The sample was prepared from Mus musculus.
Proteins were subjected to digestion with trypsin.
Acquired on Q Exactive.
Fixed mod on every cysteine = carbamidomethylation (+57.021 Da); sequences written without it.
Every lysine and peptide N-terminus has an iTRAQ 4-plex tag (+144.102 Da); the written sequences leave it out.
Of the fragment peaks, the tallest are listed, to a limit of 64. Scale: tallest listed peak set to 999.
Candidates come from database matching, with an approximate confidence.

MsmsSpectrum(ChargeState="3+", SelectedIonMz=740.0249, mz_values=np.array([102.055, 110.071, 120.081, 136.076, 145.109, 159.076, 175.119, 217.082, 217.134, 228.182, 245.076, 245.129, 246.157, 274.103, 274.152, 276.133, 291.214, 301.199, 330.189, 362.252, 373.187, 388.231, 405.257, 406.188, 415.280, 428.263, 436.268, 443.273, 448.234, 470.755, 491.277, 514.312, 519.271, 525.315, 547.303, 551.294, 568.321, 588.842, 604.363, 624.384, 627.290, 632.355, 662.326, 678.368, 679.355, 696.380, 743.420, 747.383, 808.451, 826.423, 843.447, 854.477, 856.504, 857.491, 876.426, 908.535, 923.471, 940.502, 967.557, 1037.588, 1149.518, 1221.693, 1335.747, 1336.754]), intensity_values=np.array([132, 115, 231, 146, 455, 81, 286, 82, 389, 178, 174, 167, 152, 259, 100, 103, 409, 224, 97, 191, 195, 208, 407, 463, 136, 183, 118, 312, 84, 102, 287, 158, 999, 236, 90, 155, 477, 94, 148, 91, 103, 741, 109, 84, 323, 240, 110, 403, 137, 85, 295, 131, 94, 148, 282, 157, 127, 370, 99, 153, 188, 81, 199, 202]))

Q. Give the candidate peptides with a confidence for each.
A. TCLLN(+0.98)ETGDEPFQYKN [confident, 99%]

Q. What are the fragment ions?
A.
ion	m/z
b3	519.271
b4	632.355
y3	568.321
b2	406.188
intact tag	145.109
y2	405.257
b5	747.383
int. PF-CO	217.134
y6	940.502
y4-NH3	679.355
y5	843.447
a3	491.277
b6	876.426
int. TGD	274.103
y4	696.380
F immonium	120.081
y2-NH3	388.231
int. PFQ	373.187
b9	1149.518
int. N(+0.98)E	245.076
int. PF	245.129
y3-NH3	551.294
b1	246.157
a4	604.363
Y immonium	136.076
int. PFQYK	808.451
E immonium	102.055
y6-NH3	923.471
int. YK	436.268
int. FQ	276.133
y6^2	470.755
y5-NH3	826.423
y4-H2O	678.368
int. N(+0.98)E-CO	217.082
int. TG	159.076

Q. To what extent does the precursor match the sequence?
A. Since the calculated m/z is 740.0241, the error works out to +1.1 ppm.

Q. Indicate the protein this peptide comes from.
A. Glutamine synthetase (Glul, P15105), residues 358 to 373 (not unique: other genes encoding it, 1).